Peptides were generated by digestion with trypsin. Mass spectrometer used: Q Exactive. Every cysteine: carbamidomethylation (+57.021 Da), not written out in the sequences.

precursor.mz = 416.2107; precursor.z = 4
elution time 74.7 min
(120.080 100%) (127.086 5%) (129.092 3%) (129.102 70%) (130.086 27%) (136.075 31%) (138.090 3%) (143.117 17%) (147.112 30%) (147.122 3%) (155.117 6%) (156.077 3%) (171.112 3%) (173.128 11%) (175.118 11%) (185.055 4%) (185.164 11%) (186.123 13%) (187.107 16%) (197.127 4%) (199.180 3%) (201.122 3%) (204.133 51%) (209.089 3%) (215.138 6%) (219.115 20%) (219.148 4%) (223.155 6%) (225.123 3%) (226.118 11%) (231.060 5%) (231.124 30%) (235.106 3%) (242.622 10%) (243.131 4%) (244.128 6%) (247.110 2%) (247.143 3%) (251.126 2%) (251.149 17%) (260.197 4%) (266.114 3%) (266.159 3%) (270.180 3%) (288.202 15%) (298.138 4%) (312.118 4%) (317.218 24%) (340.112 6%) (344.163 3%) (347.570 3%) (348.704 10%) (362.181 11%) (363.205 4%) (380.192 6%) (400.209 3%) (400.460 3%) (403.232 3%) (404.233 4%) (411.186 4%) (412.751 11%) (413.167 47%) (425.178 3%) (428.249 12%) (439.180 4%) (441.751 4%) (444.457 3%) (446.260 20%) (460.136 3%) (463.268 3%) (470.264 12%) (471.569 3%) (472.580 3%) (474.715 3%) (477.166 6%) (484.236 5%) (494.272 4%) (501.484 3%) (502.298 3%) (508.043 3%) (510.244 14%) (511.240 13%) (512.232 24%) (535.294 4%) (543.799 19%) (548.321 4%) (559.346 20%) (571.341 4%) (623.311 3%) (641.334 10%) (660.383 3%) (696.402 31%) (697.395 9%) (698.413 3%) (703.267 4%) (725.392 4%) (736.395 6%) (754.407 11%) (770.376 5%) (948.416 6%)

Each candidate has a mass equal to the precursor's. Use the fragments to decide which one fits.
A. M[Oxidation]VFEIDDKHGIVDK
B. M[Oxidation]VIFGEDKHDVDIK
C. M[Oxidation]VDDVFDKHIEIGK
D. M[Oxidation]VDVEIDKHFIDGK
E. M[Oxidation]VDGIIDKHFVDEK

Candidate C: M[Oxidation]VDDVFDKHIEIGK. b and y ions that find a matching peak: 4 for A, 4 for B, 13 for C, 4 for D and 3 for E.

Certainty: 0.99
Assigned peaks:
120.080 → imm(F)
129.102 → y1-H2O
204.133 → y2
413.167 → b4-CH4SO
696.402 → y6
147.112 → y1
130.086 → y1-NH3
512.232 → b5-CH4SO
317.218 → y3
559.346 → y5
446.260 → y4
219.115 → a2
543.799 → y9(2+)
251.149 → int(HI)
143.117 → int(IG-CO)
187.107 → y2-NH3
186.123 → y2-H2O
470.264 → y8(2+)
428.249 → y4-H2O
412.751 → y7(2+)
362.181 → int(HIE-H2O)
348.704 → y6(2+)
215.138 → int(IE-CO)
477.166 → b4
948.416 → b8-H2O
244.128 → int(DK)
223.155 → int(HI-CO)
380.192 → int(HIE)
231.060 → int(DD)
243.131 → int(IE)
219.148 → int(VF-CO)
494.272 → int(DKHI)
298.138 → b3-CH4SO
404.233 → y7-NH3(2+)
474.715 → b8-H2O(2+)
266.159 → int(KH)
225.123 → int(IE-H2O)
171.112 → int(IG)
400.460 → parent-CH4SO(4+)+i
400.209 → parent-CH4SO(4+)
247.143 → int(VF)
472.580 → y12(3+)
247.110 → b2